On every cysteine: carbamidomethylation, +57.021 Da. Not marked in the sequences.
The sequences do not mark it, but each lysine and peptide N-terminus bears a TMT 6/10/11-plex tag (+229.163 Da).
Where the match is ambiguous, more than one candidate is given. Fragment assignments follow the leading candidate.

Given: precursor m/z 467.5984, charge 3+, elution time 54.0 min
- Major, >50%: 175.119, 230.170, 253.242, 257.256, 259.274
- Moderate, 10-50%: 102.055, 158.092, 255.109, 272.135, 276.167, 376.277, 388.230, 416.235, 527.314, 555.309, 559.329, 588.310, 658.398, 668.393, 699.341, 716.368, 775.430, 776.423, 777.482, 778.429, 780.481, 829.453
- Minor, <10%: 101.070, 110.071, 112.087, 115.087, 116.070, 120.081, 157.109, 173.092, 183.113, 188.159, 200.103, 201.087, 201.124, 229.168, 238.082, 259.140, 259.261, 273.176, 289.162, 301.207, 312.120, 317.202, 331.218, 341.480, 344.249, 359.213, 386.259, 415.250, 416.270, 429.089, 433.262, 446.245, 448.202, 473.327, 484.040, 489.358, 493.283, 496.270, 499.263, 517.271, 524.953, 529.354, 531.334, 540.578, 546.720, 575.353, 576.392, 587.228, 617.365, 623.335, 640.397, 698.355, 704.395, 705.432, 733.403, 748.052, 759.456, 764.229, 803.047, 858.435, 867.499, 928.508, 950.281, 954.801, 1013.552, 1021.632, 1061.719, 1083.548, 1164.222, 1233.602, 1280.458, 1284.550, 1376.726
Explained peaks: 175.119 [y1] | 289.162 [y2] | 388.230 [y3] | 517.271 [y4] | 259.140 [y4²⁺] | 588.310 [y5] | 716.368 [y6] | 829.453 [y7] | 493.283 [y8²⁺] | 301.207 [b1] | 416.235 [b2] | 1013.552 [b7] | 157.109 [y1-H2O] | 158.092 [y1-NH3] | 272.135 [y2-NH3] | 499.263 [y4-H2O] | 698.355 [y6-H2O] | 699.341 [y6-NH3] | 1083.548 [y9-NH3] | 555.309 [b3-NH3] | 668.393 [b4-NH3] | 101.070 [Q immonium] | 102.055 [E immonium] | 112.087 [R-NH3 immonium] | 230.170 [intact tag]
Ranked matches:
  ADRLQAEVNR: confident, 99%
Mods: only the fixed ones
Intensity explained: 35%
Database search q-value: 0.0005
Observed mass: 1399.773 Da

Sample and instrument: Derived from Mytilus galloprovincialis. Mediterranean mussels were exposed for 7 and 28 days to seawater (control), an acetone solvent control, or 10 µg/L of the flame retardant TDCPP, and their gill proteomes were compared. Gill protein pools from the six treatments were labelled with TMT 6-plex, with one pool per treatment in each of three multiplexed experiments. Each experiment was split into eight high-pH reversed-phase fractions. Sample conditions: run type: fraction series; material: gills; mixed conditions: control, solvent control (acetone) and TDCPP 10 µg/L at 7 and 28 days; extract: high pH reversed-phase peptide fraction; fraction: fraction 3. Proteins were subjected to digestion with trypsin. Data acquired on LTQ Orbitrap Elite.